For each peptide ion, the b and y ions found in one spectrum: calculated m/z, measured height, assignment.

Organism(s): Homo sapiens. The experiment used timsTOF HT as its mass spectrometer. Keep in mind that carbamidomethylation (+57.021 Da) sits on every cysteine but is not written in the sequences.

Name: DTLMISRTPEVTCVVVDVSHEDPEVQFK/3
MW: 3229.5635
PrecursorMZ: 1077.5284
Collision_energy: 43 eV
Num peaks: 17
294.181 45 y2
422.240 83 y3
496.240 49 y8^2+
521.308 32 y4
608.286 83 y10^2+
650.351 100 y5
747.404 65 y6
851.929 57 b15^2+
862.430 34 y7
901.463 60 b16^2+
991.473 42 y8
1128.532 34 y9
1185.077 40 b21^2+
1243.635 45 b11
1314.632 47 y11
1355.639 52 b24^2+
1405.173 40 b25^2+

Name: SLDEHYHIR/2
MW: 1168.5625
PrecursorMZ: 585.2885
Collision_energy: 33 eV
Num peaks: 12
288.203 25 y2
316.150 39 b3
425.262 87 y3
445.193 12 b4
582.252 39 b5
588.325 100 y4
725.384 77 y5
745.315 34 b6
854.427 42 y6
882.374 16 b7
969.454 32 y7
995.458 53 b8

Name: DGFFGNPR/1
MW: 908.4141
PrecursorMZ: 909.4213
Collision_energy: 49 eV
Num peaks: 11
272.172 8 y2
320.124 5 b3
386.215 5 y3
443.236 8 y4
467.193 2 b4
524.214 6 b5
590.305 4 y5
638.257 11 b6
735.310 5 b7
737.373 4 y6
794.394 100 y7